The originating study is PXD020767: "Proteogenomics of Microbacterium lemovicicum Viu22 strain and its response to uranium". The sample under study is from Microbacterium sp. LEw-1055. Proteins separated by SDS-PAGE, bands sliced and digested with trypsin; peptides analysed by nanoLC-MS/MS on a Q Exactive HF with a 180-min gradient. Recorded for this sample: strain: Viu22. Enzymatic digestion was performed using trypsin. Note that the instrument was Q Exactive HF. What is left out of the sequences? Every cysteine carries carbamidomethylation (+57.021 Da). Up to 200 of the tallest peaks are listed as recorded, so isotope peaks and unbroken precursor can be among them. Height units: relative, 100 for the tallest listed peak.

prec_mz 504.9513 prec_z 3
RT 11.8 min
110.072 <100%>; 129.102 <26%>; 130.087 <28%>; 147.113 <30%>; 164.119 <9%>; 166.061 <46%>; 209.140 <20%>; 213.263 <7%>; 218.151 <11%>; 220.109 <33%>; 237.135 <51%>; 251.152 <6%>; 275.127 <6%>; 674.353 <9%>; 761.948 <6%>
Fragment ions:
* 147.113 = y1
* 218.151 = y2
* 674.353 = y7
* 237.135 = b2
* 129.102 = y1-H2O
* 130.087 = y1-NH3
* 209.140 = a2
* 251.152 = int(HL)
* 275.127 = int(HH)
* 110.072 = imm H
Candidate peptides:
1. VHHLRPVPGSNTAK (very likely, 90%)
Formula: C66H109N23O18 | Theoretical neutral mass: 1511.8321 Da | Mass error: -0.0 ppm | Bonds covered: 4 of 13 | Protein: 50S ribosomal protein L15 (rplO, A0ACD4B4E9) | Residues: 72-85 | Measured neutral mass: 1511.832 Da | Order not fixed by the main ion series: V1-H2, H3-V7, P8-T12